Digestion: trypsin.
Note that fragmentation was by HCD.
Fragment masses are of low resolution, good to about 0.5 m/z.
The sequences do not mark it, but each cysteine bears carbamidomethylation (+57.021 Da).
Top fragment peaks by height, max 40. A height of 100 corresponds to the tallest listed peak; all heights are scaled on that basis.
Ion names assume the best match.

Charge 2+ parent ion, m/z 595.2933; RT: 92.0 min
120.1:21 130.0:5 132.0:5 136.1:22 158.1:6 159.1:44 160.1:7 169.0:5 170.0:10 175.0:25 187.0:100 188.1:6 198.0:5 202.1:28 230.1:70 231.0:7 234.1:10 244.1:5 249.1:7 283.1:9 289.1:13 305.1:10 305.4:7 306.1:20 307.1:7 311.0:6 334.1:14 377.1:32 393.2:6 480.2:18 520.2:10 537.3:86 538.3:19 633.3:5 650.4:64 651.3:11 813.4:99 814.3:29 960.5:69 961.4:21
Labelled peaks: {"y1+ +R": 175.0, "y3+ +AF": 393.2, "y4+ +S": 480.2, "y5+ +G": 537.3, "y6+ +I": 650.4, "y7+ +Y": 813.4, "y8+ +F": 960.5, "b1+ +(carb)-W": 230.1, "b2+ +F": 377.1, "y1-NH3+": 158.1, "y2-NH3+": 305.1, "y5-NH3+": 520.2, "y6-NH3+": 633.3, "a1+": 202.1, "F immonium": 120.1, "Y immonium": 136.1, "W immonium": 159.1, "y5+ isotope": 538.3, "y6+ isotope": 651.3, "y7+ isotope": 814.3, "y8+ isotope": 961.4}
Top hit: (carb)-WFYIGSAFR (good)
Modified residues: carbamylation on the N-terminus | Elemental formula: C59H76N14O13 | Precursor mass error: +0.4 ppm | Explained intensity: 74% | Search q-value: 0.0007